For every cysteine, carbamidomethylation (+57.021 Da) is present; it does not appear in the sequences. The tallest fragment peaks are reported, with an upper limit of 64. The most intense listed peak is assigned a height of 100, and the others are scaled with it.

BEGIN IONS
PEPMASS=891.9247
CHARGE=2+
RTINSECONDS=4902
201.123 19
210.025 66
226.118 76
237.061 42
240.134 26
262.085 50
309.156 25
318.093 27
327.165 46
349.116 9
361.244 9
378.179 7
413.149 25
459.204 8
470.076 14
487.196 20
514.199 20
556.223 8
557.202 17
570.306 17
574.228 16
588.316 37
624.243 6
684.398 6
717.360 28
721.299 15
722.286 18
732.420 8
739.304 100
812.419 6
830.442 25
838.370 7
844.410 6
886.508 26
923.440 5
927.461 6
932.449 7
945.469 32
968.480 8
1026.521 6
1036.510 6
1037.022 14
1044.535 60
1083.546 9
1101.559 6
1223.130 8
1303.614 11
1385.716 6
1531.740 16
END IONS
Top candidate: VTCKVEIDVPQTCSF
Match probability: 0.99
PTMs: only the fixed ones
Formula: C76H123N19O26S2
Monoisotopic mass: 1781.8328 Da
Mass error: +1.1 ppm
Protein: Apolipoprotein B-100 (LOC106571178, A0A1S3M854)
Neutral mass: 1781.835 Da
Termini: one end was not made by the enzyme
Peak identities:
413.149 → y3 +CSF
514.199 → y4 +T
739.304 → y6 +PQ
838.370 → y7 +V
201.123 → b2 +VT
588.316 → b5 +CKV
717.360 → b6 +E
830.442 → b7 +I
945.469 → b8 +D
1044.535 → b9 +V
624.243 → y5-H2O
721.299 → y6-H2O
722.286 → y6-NH3
570.306 → b5-H2O
812.419 → b7-H2O
927.461 → b8-H2O
1026.521 → b9-H2O
226.118 → internal PQ
262.085 → internal TC
309.156 → internal PQT-H2O
327.165 → internal PQT
349.116 → internal TCS
487.196 → internal PQTC
574.228 → internal PQTCS

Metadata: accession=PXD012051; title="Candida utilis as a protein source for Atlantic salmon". Sample from Salmo salar. Protease: trypsin. Instrument used: Q Exactive.